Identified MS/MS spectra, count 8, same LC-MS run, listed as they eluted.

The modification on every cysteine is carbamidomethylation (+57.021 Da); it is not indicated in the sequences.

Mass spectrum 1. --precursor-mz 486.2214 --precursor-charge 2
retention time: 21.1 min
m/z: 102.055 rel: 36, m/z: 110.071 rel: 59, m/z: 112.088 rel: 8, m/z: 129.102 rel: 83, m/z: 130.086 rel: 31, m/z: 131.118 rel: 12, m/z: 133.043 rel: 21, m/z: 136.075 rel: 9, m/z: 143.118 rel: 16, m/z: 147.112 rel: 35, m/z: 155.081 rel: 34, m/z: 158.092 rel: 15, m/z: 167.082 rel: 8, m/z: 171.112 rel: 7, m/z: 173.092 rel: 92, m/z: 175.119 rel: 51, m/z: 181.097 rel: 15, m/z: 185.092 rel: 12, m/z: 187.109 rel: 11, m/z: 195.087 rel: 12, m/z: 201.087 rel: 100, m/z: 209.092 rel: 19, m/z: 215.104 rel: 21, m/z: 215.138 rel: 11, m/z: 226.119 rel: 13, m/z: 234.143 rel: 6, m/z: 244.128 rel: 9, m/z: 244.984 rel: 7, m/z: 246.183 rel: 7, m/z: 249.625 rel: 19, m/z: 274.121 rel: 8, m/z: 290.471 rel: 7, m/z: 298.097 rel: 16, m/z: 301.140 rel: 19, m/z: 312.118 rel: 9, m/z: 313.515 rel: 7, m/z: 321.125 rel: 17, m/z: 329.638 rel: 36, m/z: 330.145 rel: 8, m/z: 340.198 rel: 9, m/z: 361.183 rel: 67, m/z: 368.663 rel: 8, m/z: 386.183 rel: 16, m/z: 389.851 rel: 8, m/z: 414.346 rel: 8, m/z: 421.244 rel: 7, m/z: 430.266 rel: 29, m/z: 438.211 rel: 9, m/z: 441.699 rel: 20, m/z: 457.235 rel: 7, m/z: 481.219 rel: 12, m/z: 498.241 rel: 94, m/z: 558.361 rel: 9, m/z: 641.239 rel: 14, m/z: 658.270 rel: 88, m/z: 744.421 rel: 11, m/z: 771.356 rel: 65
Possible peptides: {"AELCHGER": 0.95}
Theoretical neutral mass: 970.4291 Da | Mass error: -0.8 ppm | Cleavages seen: 5 of 7
Marked peaks:
ion	m/z
E immonium	102.055
H immonium	110.071
R-NH3 immonium	112.088
C(cam) immonium	133.043
y1-NH3	158.092
a2	173.092
y1	175.119
HG internal	195.087
b2	201.087
y4(2+)	249.625
LC internal	274.121
CH internal	298.097
y5-NH3(2+)	321.125
y5(2+)	329.638
y3	361.183
y6(2+)	386.183
y7-H2O(2+)	441.699
y4-NH3	481.219
y4	498.241
y5-NH3	641.239
y5	658.270
y6	771.356

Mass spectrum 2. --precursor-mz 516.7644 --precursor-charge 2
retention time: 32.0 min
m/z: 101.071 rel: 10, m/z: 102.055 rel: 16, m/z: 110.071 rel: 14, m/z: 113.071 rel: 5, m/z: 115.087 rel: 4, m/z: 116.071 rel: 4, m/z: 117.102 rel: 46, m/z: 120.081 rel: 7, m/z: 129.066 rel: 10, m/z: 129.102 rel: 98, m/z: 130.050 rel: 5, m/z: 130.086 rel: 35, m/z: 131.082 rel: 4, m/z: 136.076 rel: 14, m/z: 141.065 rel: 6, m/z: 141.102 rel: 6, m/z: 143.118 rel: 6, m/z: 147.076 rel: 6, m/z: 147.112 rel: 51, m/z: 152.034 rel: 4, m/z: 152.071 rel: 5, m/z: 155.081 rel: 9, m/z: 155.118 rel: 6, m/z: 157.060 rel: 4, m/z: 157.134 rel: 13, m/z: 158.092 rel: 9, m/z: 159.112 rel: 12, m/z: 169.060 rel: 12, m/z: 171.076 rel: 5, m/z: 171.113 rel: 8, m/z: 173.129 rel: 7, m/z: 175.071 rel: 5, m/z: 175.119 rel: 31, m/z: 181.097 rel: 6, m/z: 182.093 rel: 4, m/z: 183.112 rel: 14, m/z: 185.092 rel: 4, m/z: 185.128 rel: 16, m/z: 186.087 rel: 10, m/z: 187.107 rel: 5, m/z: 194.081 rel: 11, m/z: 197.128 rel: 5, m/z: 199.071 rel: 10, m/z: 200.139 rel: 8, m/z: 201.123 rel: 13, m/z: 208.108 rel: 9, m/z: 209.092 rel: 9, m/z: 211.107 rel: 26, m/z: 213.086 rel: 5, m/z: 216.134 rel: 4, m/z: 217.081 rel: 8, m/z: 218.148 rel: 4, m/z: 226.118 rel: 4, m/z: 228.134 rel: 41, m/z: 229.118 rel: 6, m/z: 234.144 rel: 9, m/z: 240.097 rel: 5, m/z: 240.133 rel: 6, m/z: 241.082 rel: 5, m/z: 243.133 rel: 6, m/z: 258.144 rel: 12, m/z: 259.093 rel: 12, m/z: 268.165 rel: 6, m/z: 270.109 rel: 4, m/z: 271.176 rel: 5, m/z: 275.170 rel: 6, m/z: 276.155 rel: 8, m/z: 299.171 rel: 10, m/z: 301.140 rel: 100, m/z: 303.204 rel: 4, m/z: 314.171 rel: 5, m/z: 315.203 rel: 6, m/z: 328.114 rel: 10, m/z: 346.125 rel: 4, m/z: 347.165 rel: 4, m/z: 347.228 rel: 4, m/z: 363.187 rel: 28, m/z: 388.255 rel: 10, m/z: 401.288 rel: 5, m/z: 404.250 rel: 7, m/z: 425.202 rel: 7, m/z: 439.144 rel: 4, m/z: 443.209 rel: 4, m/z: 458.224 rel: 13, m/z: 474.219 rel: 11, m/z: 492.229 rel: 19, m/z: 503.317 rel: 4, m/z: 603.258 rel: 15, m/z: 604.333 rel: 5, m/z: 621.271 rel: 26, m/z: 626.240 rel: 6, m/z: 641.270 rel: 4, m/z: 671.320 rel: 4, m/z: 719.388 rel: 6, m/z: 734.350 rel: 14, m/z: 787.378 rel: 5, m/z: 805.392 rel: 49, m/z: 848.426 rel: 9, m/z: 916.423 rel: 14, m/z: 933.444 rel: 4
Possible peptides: {"VQAIEESEK": 0.99}
Theoretical neutral mass: 1031.5135 Da | Mass error: +0.7 ppm | Cleavages seen: 8 of 8
Marked peaks:
ion	m/z
Q immonium	101.071
E immonium	102.055
y1-H2O	129.102
y1-NH3	130.086
y1	147.112
a2	200.139
b2-NH3	211.107
b2	228.134
y2-H2O	258.144
a3	271.176
y2	276.155
b3	299.171
AIE internal	314.171
EES-H2O internal	328.114
EES internal	346.125
y3	363.187
AIEE internal	443.209
y8-H2O(2+)	458.224
y4-H2O	474.219
y4	492.229
y5-H2O	603.258
y5	621.271
y6	734.350
y7-H2O	787.378
y7	805.392
y8-NH3	916.423
y8	933.444

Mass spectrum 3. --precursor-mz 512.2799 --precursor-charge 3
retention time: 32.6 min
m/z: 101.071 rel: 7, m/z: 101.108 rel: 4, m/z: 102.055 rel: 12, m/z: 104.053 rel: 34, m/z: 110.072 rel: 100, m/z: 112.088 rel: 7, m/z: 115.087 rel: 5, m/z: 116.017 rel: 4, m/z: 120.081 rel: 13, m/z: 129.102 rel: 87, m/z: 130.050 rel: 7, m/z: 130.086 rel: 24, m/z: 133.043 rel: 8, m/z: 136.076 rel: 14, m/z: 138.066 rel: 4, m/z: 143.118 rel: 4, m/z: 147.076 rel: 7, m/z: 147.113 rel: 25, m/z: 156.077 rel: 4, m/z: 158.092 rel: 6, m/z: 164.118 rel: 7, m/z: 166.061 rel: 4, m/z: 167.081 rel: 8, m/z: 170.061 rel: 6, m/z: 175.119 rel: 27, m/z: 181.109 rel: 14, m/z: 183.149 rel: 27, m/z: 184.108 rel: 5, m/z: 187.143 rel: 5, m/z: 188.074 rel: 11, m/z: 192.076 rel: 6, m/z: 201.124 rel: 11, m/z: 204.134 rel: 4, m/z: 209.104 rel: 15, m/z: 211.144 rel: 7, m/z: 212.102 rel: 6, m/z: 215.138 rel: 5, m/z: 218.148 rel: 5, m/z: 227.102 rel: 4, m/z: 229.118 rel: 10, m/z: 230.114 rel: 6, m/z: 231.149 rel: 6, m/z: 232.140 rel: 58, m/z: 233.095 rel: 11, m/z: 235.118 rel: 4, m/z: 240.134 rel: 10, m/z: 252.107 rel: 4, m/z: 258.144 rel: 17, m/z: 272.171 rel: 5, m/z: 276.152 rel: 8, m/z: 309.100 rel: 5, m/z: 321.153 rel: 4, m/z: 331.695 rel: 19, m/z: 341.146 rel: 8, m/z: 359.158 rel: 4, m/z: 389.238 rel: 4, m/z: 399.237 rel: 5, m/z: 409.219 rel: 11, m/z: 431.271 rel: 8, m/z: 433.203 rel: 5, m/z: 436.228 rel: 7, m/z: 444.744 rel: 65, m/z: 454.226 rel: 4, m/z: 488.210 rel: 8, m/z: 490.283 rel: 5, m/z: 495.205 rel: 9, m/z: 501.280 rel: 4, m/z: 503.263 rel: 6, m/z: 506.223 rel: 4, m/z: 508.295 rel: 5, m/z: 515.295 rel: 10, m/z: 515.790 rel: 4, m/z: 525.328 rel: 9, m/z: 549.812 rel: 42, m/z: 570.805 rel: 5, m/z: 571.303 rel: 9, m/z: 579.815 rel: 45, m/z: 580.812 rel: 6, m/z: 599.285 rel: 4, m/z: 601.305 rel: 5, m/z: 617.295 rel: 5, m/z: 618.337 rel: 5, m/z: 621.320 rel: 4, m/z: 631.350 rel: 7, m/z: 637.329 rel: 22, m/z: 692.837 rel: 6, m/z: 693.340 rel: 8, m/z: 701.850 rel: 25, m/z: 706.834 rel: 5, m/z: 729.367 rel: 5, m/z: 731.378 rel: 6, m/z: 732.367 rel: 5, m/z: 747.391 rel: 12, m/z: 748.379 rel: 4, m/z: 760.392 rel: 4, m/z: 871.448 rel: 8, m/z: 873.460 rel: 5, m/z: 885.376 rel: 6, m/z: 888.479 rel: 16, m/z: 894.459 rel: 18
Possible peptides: {"VEAHPIPEHPRPR": 0.99}
Theoretical neutral mass: 1533.8164 Da | Mass error: +0.9 ppm | Cleavages seen: 9 of 12
Marked peaks:
ion	m/z
E immonium	102.055
H immonium	110.072
R-NH3 immonium	112.088
y1-NH3	158.092
y1	175.119
a2	201.124
b2	229.118
y2	272.171
y5(2+)	331.695
y7-NH3(2+)	436.228
y7(2+)	444.744
y8(2+)	501.280
y4-NH3	508.295
y4	525.328
y9(2+)	549.812
y10(2+)	618.337
y7-NH3	871.448
b8	873.460
y7	888.479

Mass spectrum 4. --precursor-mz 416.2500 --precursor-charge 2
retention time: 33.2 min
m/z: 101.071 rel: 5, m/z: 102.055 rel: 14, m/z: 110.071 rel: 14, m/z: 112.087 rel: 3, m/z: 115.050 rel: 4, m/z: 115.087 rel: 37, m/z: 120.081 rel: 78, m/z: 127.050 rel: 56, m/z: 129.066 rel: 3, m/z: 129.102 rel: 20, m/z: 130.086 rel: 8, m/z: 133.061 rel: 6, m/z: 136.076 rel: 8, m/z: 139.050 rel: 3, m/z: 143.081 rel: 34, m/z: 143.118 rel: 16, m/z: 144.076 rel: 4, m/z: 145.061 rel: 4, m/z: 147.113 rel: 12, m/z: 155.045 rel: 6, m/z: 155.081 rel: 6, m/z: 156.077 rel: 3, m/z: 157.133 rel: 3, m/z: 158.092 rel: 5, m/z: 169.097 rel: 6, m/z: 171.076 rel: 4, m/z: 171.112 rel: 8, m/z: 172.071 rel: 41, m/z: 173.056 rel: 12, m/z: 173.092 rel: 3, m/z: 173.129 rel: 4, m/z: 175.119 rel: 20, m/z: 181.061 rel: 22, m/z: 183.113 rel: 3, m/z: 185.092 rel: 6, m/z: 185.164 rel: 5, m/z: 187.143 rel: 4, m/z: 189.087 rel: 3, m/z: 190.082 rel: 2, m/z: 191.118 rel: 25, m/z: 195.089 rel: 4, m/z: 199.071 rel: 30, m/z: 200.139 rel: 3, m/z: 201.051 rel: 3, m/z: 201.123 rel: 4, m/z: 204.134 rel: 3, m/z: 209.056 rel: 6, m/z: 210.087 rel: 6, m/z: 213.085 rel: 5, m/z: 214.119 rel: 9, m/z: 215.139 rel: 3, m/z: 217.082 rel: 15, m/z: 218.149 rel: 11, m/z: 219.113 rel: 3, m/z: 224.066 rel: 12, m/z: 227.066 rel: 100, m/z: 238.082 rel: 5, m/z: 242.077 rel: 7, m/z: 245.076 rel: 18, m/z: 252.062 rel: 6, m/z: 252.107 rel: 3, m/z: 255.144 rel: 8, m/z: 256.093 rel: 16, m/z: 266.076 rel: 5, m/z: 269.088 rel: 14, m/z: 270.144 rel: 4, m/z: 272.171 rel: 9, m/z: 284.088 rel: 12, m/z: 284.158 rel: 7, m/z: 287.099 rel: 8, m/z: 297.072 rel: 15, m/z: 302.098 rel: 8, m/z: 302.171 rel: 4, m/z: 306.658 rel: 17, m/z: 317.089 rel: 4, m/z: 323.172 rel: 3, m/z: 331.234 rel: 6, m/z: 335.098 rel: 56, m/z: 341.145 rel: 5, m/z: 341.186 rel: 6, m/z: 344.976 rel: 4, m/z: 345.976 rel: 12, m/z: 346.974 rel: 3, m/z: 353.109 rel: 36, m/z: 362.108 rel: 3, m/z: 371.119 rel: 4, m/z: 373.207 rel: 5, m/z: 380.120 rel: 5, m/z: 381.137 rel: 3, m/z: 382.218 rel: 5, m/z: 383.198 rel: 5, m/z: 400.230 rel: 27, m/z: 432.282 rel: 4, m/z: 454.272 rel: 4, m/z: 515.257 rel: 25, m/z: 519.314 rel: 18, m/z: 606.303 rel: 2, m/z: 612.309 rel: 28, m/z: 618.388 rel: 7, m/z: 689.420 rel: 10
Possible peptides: {"AAAVSTLAK": 0.90}
Theoretical neutral mass: 830.4862 Da | Mass error: -0.9 ppm | Cleavages seen: 7 of 8
Marked peaks:
ion	m/z
a2	115.087
y1-H2O	129.102
y1-NH3	130.086
b2	143.081
y1	147.113
y2-H2O	200.139
y2-NH3	201.123
b3	214.119
y2	218.149
y3	331.234
y4	432.282
y5	519.314
y6	618.388
y7	689.420

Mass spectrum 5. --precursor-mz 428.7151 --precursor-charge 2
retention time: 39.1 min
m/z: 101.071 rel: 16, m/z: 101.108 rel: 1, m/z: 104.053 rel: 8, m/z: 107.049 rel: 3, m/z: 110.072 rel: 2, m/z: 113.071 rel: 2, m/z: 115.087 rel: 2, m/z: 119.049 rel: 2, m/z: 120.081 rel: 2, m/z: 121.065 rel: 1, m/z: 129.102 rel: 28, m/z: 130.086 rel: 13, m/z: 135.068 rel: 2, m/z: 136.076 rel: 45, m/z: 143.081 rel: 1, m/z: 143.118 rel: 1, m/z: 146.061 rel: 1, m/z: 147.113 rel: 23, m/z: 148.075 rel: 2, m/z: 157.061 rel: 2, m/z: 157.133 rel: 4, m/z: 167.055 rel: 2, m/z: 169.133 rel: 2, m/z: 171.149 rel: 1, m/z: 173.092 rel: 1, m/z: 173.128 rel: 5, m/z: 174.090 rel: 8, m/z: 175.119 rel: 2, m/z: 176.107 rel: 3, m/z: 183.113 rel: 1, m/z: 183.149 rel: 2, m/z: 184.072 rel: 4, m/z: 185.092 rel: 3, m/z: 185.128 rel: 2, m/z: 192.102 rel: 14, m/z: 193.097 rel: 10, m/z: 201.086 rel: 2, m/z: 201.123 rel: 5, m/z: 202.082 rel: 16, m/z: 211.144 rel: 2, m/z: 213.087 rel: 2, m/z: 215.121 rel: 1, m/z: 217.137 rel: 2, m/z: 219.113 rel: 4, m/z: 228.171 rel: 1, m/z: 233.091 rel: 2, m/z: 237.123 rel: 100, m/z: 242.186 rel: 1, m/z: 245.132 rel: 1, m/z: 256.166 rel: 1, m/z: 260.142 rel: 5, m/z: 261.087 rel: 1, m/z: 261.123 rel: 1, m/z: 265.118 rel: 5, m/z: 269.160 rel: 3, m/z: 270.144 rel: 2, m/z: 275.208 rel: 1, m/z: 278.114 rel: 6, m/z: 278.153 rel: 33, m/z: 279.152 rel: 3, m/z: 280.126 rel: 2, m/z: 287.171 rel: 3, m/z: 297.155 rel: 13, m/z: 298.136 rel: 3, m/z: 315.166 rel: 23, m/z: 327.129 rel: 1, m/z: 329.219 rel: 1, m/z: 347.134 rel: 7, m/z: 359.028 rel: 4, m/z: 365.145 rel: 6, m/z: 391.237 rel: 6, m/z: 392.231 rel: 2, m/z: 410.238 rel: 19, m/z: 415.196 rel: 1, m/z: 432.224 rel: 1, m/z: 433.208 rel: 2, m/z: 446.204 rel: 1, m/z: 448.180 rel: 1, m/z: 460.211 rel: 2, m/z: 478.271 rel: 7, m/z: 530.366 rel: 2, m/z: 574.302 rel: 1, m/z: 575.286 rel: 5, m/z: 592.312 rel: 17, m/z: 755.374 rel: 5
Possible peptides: {"TYNSIMK": 0.99}
Theoretical neutral mass: 855.4160 Da | Mass error: -0.5 ppm | Cleavages seen: 6 of 6
Marked peaks:
ion	m/z
K immonium	101.108
M immonium	104.053
y1-H2O	129.102
y1-NH3	130.086
Y immonium	136.076
y1	147.113
SI-CO internal	173.128
SI-H2O internal	183.113
NS-H2O internal	184.072
SI internal	201.123
NS internal	202.082
IM-CO internal	217.137
a2	237.123
IM internal	245.132
y2-H2O	260.142
y2-NH3	261.123
b2	265.118
YN internal	278.114
y2	278.153
NSI-H2O internal	297.155
NSI internal	315.166
YNS-H2O internal	347.134
YNS internal	365.145
y3	391.237
NSIM internal	446.204
b4-H2O	448.180
y4	478.271
y5-H2O	574.302
y5-NH3	575.286
y5	592.312
y6	755.374

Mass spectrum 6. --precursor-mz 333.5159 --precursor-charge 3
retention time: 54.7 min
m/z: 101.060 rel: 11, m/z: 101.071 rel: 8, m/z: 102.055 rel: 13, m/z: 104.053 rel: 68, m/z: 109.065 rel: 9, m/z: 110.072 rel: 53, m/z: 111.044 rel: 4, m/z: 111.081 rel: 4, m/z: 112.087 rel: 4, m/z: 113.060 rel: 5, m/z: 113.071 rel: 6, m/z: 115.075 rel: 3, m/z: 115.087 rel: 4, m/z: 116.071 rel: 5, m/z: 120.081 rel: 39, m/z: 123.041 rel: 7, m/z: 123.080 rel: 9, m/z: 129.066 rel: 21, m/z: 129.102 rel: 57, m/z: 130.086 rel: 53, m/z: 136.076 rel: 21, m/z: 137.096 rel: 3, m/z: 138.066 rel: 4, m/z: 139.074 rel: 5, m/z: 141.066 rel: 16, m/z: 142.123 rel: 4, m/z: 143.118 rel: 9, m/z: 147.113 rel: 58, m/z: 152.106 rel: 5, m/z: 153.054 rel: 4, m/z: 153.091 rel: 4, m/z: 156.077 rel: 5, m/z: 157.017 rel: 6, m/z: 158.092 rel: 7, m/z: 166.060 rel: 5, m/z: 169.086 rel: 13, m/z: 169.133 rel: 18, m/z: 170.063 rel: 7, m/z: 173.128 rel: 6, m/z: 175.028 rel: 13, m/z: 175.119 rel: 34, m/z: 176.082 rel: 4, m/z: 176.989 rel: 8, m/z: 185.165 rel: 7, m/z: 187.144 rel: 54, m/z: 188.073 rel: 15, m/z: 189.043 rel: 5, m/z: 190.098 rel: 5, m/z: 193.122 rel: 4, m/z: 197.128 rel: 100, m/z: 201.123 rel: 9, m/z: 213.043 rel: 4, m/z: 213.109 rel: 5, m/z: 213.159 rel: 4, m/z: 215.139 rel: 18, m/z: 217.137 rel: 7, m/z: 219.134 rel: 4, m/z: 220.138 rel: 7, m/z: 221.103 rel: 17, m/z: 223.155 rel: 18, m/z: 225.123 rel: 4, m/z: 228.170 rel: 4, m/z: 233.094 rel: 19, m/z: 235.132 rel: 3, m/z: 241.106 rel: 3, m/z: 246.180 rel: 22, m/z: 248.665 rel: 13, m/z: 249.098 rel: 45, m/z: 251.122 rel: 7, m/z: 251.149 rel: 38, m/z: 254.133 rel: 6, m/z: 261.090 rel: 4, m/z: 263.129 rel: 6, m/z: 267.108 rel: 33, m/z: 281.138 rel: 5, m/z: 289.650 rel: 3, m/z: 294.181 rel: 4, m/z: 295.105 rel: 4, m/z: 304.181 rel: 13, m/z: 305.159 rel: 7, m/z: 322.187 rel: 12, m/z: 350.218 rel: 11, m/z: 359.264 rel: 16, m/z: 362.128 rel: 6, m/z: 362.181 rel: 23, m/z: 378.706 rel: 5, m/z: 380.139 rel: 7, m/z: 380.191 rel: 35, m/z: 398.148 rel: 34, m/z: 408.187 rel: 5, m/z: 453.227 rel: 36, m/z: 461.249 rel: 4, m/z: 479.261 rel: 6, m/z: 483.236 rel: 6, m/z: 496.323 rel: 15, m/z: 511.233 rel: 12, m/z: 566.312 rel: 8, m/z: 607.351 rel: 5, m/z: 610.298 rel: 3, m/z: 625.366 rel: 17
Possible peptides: {"ELMEHLVK": 0.99}
Theoretical neutral mass: 997.5267 Da | Mass error: -0.8 ppm | Cleavages seen: 6 of 7
Marked peaks:
ion	m/z
a1	102.055
M immonium	104.053
H immonium	110.072
y1-H2O	129.102
y1-NH3	130.086
y1	147.113
a2	215.139
b2-H2O	225.123
y2-H2O	228.170
y2	246.180
y4(2+)	248.665
y5-H2O(2+)	304.181
HLV internal	350.218
y3	359.264
EHL-H2O internal	362.181
y6(2+)	378.706
MEH-H2O internal	380.139
EHL internal	380.191
MEH internal	398.148
EHLV internal	479.261
y4	496.323
LMEH internal	511.233
y5-H2O	607.351
y5	625.366

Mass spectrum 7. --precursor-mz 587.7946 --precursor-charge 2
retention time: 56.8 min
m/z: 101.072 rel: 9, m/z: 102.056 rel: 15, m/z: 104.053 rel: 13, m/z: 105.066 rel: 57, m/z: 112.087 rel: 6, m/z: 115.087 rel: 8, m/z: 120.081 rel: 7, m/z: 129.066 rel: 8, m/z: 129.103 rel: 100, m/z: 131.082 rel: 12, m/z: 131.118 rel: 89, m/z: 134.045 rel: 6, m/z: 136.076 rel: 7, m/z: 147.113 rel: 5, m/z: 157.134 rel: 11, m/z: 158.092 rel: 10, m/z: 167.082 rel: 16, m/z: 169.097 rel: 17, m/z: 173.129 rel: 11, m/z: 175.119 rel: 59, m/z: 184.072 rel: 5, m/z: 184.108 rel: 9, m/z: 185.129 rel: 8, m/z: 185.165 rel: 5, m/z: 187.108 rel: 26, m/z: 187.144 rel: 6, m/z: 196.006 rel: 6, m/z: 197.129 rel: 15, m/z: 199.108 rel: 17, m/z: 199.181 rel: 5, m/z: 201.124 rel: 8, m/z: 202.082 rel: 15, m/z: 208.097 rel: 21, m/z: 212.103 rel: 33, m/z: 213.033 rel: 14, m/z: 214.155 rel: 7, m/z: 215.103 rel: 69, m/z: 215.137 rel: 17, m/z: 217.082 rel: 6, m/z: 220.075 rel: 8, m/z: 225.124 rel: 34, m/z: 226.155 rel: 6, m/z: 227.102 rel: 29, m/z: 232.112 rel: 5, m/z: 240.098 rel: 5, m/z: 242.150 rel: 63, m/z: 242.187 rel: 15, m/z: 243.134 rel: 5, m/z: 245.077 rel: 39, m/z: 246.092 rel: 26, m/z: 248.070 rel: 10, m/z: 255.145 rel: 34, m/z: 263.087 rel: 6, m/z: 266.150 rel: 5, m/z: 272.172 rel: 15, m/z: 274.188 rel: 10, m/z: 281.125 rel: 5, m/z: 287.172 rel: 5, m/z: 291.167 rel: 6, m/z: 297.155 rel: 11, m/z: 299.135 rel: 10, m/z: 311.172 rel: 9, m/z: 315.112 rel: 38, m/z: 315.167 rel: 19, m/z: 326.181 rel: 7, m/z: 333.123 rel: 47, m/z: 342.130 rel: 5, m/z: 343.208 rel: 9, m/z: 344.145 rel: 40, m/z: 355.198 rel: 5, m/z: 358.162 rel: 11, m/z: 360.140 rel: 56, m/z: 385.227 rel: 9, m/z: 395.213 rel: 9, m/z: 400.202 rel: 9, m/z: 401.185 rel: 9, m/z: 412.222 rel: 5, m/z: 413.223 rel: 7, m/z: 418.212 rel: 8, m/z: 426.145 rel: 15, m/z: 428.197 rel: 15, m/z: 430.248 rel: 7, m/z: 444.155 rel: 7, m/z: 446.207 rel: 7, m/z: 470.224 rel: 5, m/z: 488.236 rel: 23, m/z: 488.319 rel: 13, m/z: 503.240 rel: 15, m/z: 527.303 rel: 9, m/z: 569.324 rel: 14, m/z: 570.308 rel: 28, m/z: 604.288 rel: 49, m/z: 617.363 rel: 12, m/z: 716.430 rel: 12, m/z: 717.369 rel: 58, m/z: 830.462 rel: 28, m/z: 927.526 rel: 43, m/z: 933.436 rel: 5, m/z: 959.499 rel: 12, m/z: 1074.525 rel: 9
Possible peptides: {"SCPNVETIVR": 0.90}
Theoretical neutral mass: 1173.5812 Da | Mass error: -5.6 ppm | Cleavages seen: 6 of 9
Marked peaks:
ion	m/z
E immonium	102.056
R-NH3 immonium	112.087
y1-NH3	158.092
y1	175.119
a2	220.075
b2	248.070
y2	274.188
y4	488.319
y5	617.363
y6	716.430
y8	927.526

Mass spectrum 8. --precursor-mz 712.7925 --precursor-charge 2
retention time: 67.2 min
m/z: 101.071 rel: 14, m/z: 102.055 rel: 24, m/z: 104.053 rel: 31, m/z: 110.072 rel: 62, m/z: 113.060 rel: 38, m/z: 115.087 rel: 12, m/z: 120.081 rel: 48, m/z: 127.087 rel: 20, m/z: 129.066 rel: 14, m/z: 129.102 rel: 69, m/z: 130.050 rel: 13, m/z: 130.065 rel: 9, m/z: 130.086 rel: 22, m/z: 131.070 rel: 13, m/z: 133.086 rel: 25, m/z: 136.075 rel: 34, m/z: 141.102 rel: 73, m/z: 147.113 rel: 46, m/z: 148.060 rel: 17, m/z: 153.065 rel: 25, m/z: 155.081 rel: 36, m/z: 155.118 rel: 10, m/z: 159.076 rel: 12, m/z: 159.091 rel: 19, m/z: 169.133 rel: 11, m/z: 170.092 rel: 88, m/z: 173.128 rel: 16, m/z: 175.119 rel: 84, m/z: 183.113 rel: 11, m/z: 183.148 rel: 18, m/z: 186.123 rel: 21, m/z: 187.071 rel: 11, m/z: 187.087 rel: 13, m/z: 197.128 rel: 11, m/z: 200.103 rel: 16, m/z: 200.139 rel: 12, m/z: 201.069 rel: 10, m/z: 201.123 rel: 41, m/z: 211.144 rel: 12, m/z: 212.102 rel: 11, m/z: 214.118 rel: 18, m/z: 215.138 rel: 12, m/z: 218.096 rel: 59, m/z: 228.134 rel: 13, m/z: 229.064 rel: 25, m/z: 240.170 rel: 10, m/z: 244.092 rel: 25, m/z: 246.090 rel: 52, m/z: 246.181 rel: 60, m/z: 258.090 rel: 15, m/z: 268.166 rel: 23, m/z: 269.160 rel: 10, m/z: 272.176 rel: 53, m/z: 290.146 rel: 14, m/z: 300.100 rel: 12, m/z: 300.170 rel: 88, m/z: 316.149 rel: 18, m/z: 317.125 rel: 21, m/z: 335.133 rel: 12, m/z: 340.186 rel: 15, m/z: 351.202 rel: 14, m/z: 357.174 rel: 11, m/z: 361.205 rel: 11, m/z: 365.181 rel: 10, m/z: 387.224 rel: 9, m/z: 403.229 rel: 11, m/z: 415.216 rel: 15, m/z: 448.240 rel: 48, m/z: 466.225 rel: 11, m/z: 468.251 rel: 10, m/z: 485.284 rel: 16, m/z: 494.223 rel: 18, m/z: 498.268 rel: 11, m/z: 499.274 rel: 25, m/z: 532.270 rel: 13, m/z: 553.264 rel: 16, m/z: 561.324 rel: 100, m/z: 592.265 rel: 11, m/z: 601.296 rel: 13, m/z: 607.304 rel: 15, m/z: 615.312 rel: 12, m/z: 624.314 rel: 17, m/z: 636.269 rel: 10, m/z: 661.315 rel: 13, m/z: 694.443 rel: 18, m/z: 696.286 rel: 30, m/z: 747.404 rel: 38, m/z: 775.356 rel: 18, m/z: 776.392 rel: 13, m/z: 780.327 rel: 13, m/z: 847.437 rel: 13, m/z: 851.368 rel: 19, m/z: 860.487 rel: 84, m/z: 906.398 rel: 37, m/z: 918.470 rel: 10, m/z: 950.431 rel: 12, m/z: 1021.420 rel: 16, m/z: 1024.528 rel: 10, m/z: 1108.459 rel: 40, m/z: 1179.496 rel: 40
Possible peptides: {"NMASDMNEELDR": 0.99}
Theoretical neutral mass: 1423.5708 Da | Mass error: -0.2 ppm | Cleavages seen: 10 of 11
Marked peaks:
ion	m/z
E immonium	102.055
M immonium	104.053
y1	175.119
a2	218.096
b2-NH3	229.064
b2	246.090
y2	290.146
b3-NH3	300.100
b3	317.125
y3	403.229
y4	532.270
y5	661.315
y6	775.356
y7	906.398
y8	1021.420
y9	1108.459
y10	1179.496

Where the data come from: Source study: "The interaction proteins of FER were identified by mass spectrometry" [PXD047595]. Organism: Arabidopsis thaliana. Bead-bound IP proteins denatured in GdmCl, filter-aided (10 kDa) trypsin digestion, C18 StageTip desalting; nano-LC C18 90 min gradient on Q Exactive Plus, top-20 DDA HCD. Conditions of this sample: genotype: FER-GFP transgenic; treatment: FER-GFP pull-down. For digestion, trypsin was used. The fragmentation method was HCD, and the measurements were made on Q Exactive Plus.